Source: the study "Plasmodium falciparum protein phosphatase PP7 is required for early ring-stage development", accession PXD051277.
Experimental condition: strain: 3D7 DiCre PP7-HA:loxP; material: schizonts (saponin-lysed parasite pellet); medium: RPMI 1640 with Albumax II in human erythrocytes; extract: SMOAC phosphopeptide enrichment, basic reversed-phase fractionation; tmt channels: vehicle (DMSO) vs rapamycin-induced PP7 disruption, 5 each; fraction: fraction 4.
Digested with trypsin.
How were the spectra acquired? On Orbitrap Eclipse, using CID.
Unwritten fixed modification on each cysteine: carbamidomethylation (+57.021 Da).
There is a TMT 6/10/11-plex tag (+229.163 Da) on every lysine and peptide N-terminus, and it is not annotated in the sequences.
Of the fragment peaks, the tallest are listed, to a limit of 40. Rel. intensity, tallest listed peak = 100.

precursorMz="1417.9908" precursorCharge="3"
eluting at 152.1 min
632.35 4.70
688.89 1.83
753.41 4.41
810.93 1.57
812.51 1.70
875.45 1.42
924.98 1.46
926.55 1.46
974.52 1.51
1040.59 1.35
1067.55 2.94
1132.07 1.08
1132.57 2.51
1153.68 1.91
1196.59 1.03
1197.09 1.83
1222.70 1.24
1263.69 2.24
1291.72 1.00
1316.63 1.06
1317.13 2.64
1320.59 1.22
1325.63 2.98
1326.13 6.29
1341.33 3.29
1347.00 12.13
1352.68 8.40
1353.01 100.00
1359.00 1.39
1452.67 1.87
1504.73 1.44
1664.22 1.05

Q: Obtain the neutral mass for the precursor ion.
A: M = (m/z − 1.00728) × 3 = 4250.951 Da.

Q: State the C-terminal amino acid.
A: The residue is lysine (K).

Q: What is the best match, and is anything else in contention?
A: IENLLNNLS(+79.97)S(+79.97)DEEEEGEVVEDEIPYERVNEK
Posterior probability: 99%
Other candidates: none

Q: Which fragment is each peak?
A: 1263.69 y8+, 632.35 y8++, 688.89 y9++, 753.41 y10++, 810.93 y11++, 875.45 y12++, 924.98 y13++, 974.52 y14++, 1067.55 y16++, 1132.07 y17++, 1196.59 y18++, 1325.63 y20++, 812.51 b5+, 926.55 b6+, 1040.59 b7+, 1153.68 b8+, 1316.63 y20-H2O++, 1317.13 y20-NH3++, 1222.70 b9-H3PO4+, 1504.73 b11-H3PO4+, 1132.57 y17++ 13C, 1197.09 y18++ 13C, 1326.13 y20++ 13C

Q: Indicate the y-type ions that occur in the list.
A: y8, y9, y10, y11, y12, y13, y14, y16, y17, y18 and y20.

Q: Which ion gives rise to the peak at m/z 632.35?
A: The peak at m/z 632.35 comes from y8++, that is, the last 8 residues (PYERVNEK), charge 2+.

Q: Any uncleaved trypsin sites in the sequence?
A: The peptide has 1, after R27.